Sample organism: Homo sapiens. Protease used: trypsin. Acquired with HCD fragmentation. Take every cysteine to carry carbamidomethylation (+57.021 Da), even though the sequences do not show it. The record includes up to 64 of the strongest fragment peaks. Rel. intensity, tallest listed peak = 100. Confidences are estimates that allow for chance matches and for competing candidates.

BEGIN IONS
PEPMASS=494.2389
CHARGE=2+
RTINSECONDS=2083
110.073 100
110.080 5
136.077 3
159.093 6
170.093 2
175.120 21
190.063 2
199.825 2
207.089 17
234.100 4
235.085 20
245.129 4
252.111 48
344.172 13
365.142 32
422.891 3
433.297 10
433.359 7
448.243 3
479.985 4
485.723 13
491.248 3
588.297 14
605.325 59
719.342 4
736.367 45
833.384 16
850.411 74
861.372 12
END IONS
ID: HNMPFWR
Estimated confidence: 98%
Could also be: nothing close
Mods: none; Calculated mass: 986.4545 Da; Mass error: +8.9 ppm; Cleavages seen: 4 of 6; Neutral mass: 986.463 Da
Peak annotations: 110.073 imm(H), 159.093 imm(W), 175.120 y1, 234.100 b2-H2O, 235.085 b2-NH3, 245.129 internal-PF, 252.111 b2, 344.172 y2-NH3, 365.142 b3-H2O, 485.723 p-NH3++, 491.248 y3-NH3, 588.297 y4-NH3, 605.325 y4, 719.342 y5-NH3, 736.367 y5, 833.384 y6-NH3, 850.411 y6